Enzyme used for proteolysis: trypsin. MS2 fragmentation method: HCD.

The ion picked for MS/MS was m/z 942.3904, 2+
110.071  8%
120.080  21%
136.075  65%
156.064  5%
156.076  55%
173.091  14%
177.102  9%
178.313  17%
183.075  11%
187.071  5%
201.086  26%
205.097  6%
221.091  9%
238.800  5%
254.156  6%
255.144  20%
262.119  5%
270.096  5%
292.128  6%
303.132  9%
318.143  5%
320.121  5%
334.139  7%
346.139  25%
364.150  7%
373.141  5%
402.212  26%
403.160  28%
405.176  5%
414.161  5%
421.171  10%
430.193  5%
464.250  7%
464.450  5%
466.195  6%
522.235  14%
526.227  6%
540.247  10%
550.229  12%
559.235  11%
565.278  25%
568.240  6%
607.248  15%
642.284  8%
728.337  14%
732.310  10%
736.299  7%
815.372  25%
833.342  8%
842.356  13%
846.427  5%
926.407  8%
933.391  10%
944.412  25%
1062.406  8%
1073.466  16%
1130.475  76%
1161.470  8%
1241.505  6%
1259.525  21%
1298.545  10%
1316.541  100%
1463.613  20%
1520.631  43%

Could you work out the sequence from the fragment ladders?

Precursor: m/z 942.3904; charge: 2+; neutral mass: 1882.766 Da.

y-ion series, C-terminus onward, starting at 19.018 (water plus a proton):
y1 156.076: +137.058 = H
y2 255.144: +99.068 = V
y3 402.212: +147.068 = F
y4 565.278: +163.066 = Y
y5 728.337: +163.059 = Y
y6 815.372: +87.035 = S
y7 944.412: +129.040 = E
y8 1073.466: +129.054 = E
y9 1130.475: +57.009 = G
y10 1259.525: +129.050 = E
y11 1316.541: +57.016 = G
y12 1463.613: +147.072 = F
y13 1520.631: +57.018 = G
The whole peptide (MH+) lies 363.14 above the last y ion, matching a stretch of undetermined residues

b series, N-terminal residue first, counted from a proton (1.007):
b2 201.086: +200.079 = a gap (could be A + E, in either order)
b3 364.150: +163.064 = Y
b4 421.171: +57.021 = G
b5 568.240: +147.069 = F

Partial sequence: <200.079>YGFGEGEESYYFVH.

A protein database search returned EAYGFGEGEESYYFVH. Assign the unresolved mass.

- EA: calculated 200.080, observed 200.079
Its calculated mass is 1882.769 Da, and the precursor gives 1882.766.

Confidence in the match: 0.99
Peaks accounted for:
* 110.071 = imm. H
* 120.080 = imm. F
* 136.075 = imm. Y
* 156.076 = y1
* 173.091 = a2
* 177.102 = GF-28 internal
* 183.075 = b2-18
* 187.071 = GE internal
* 201.086 = b2
* 205.097 = GF internal
* 221.091 = YG internal
* 255.144 = y2
* 262.119 = GFG internal
* 292.128 = AYG internal
* 334.139 = FGE internal
* 346.139 = b3-18
* 364.150 = b3
* 402.212 = y3
* 403.160 = b4-18
* 421.171 = b4
* 540.247 = a5
* 550.229 = b5-18
* 565.278 = y4
* 568.240 = b5
* 607.248 = b6-18
* 728.337 = y5
* 732.310 = y12^2
* 736.299 = b7-18
* 815.372 = y6
* 833.342 = y14-18^2
* 842.356 = y14^2
* 926.407 = y7-18
* 933.391 = parent-18^2
* 944.412 = y7
* 1073.466 = y8
* 1130.475 = y9
* 1241.505 = y10-18
* 1259.525 = y10
* 1298.545 = y11-18
* 1316.541 = y11
* 1463.613 = y12
* 1520.631 = y13